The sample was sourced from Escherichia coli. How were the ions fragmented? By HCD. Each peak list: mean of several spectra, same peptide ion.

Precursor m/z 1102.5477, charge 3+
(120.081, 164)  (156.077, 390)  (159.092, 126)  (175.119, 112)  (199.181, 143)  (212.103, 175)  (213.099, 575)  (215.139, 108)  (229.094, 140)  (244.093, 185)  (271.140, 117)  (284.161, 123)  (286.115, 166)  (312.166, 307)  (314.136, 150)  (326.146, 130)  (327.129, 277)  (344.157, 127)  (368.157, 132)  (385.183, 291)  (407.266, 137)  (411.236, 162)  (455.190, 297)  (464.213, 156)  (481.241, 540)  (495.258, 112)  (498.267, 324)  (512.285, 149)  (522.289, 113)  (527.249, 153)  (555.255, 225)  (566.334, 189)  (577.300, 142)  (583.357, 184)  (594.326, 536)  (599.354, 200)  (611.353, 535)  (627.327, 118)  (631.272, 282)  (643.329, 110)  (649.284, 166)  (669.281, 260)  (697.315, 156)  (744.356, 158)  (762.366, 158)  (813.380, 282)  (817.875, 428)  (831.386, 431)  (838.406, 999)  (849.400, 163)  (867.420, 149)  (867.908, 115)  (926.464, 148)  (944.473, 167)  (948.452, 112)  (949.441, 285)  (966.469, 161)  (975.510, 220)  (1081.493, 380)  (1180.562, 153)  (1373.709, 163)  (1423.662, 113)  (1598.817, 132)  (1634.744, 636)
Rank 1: IINNGVPESSFTLSIVPNDQVDQPDSQVVGH, good, 90%
Modifications: none
Share of listed intensity explained: 60%
Bonds covered: 11 of 30
Protein's organism: Escherichia coli
Annotated peaks:
* 838.406 = y8
* 1634.744 = y15
* 213.099 = y2
* 594.326 = b6-NH3
* 611.353 = b6
* 817.875 = y15++
* 156.077 = y1
* 1081.493 = y10
* 312.166 = y3
* 455.190 = internal-PNDQ
* 385.183 = internal-NNGV
* 949.441 = y9-NH3
* 327.129 = internal-PND
* 669.281 = internal-PNDQVD
* 244.093 = internal-DQ
* 583.357 = a6
* 212.103 = internal-PN
* 286.115 = internal-NNG
* 649.284 = internal-PESSFT
* 120.081 = immonium F
* 411.236 = y4
* 966.469 = y9
* 527.249 = internal-PDSQV
* 1180.562 = y11
* 314.136 = internal-PES
* 512.285 = b5
* 199.181 = a2
* 229.094 = internal-NN
* 271.140 = internal-NGV
* 948.452 = y9-H2O
* 495.258 = b5-NH3
* 215.139 = internal-TL